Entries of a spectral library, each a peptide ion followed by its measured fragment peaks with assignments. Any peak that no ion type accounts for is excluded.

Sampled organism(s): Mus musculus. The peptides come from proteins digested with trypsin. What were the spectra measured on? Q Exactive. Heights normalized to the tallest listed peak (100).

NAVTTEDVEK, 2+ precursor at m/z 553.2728
	129.102 (30) y1-H2O
	130.086 (15) y1-NH3
	147.113 (22) y1
	158.092 (81) a2
	173.128 (7) internal VT-CO
	186.087 (57) b2
	201.123 (4) internal VT
	203.102 (3) internal TT
	258.144 (17) y2-H2O
	268.129 (20) b3-NH3
	276.154 (16) y2
	285.155 (38) b3
	346.123 (15) internal TED
	369.175 (3) b4-NH3
	375.223 (19) y3
	447.172 (16) internal TTED
	490.249 (18) y4
	619.292 (14) y5
	720.339 (33) y6
	821.389 (100) y7
	920.455 (45) y8
Certainty: 99%